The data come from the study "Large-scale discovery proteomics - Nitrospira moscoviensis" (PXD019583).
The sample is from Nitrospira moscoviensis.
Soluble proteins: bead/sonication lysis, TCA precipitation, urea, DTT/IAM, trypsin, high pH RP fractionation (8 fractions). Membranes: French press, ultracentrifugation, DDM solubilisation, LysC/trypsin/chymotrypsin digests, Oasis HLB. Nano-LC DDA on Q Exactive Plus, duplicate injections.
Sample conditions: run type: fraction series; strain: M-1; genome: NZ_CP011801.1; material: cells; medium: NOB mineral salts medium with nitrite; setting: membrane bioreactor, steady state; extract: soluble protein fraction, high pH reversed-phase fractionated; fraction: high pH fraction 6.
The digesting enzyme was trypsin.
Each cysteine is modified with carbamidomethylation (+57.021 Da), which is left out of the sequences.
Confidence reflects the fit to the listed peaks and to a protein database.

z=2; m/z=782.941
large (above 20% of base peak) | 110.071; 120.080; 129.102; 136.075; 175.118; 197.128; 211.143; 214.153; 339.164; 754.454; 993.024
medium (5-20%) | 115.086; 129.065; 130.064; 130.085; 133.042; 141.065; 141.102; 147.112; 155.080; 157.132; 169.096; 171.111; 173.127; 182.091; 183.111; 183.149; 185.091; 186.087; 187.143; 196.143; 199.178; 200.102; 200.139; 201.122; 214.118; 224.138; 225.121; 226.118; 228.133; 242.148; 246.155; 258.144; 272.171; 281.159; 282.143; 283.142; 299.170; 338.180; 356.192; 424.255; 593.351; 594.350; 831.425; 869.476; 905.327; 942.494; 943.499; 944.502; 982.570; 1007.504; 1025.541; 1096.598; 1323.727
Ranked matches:
- QININLDPALLNAR	near certain
Modifications: none; Cleavages seen: 8 of 13
Explained peaks: 175.118 -> y1, 214.153 -> a2, 224.138 -> b2-H2O, 225.121 -> b2-NH3, 242.148 -> b2, 246.155 -> y2, 299.170 -> LNA internal, 338.180 -> b3-H2O, 339.164 -> b3-NH3, 356.192 -> b3, 754.454 -> y7, 869.476 -> y8, 982.570 -> y9, 1096.598 -> y10, 1323.727 -> y12